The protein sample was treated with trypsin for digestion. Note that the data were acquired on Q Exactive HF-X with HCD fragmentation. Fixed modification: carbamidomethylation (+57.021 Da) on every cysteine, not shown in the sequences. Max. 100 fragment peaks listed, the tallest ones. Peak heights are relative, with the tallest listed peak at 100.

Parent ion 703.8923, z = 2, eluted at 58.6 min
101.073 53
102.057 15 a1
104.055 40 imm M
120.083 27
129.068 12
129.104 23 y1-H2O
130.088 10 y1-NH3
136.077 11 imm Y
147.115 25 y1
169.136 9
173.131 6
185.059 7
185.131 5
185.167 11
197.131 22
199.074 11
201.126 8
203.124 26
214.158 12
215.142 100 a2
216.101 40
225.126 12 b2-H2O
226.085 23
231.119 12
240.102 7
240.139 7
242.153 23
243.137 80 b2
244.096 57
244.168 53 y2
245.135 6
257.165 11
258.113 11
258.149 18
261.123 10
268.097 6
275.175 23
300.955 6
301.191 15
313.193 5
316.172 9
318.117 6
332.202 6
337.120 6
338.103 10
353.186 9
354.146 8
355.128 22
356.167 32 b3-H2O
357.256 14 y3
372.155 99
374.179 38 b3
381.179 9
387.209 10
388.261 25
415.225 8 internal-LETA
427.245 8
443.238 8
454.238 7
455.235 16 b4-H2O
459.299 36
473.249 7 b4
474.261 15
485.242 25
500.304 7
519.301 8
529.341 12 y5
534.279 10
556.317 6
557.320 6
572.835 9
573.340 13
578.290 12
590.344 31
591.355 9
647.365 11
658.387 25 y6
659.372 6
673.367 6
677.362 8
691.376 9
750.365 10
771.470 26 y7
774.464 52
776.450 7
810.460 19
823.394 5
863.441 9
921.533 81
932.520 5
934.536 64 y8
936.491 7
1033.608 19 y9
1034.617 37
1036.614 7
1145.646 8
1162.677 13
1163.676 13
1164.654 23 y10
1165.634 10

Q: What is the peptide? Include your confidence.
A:
- EIMVYLETALPK	0.99
Probably co-isolated: NEQLFALMALQK (2+, m/z 703.39): b2 at 244.10 | y2 at 275.18 | b3 at 372.16 | y3 at 388.26 | y4 at 459.30 | b4 at 485.24 | y5 at 590.34 | y7 at 774.46 | y8 at 921.53 | y9 at 1034.62 | y10 at 1162.68